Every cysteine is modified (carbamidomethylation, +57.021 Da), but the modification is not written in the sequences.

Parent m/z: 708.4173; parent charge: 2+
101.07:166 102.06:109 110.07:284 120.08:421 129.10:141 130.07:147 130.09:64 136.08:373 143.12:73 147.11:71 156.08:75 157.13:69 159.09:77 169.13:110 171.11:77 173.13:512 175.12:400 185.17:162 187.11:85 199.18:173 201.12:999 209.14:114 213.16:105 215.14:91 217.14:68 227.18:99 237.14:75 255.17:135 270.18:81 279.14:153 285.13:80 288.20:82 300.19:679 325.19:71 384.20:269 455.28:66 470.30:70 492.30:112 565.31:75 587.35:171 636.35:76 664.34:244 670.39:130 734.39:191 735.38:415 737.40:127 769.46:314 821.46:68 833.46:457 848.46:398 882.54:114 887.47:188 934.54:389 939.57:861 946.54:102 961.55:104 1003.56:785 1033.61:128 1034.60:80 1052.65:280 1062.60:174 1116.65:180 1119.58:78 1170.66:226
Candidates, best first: {"SLVIGIVM[Oxidation]AEVLR": "99%"}
PTMs: oxidation on M8 | Formula: C63H114N16O18S | Theoretical neutral mass: 1414.8218 Da | Mass error: -1.2 ppm | Matched intensity: 49% | Backbone bonds with an ion: 9 of 12 | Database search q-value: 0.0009 | Protein match: Bifunctional ligase/repressor BirA (birA, P06709) | Residues: 150-162 | Residues the ladder does not order: S1-L2, A9-V11
Marked peaks: imm(E) at 102.06 | a2 at 173.13 | y1 at 175.12 | b2 at 201.12 | internal VIG at 270.18 | y2 at 288.20 | b3 at 300.19 | b5 at 470.30 | y5 at 587.35 | y6-CH4SO at 670.39 | y6 at 734.39 | y7-CH4SO at 769.46 | y7 at 833.46 | y8-CH4SO at 882.54 | y9-CH4SO at 939.57 | y8 at 946.54 | y9 at 1003.56 | y10-CH4SO at 1052.65 | y10 at 1116.65

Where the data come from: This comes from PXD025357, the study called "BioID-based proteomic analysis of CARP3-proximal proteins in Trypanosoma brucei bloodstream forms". The biological source of the sample is Trypanosoma brucei. Recorded for this sample: material: cells; time: bloodstream form. Proteolysis was carried out with trypsin. Recorded on Q Exactive. Fragment peaks have been charge-reduced to 1+ wherever their charge could be determined.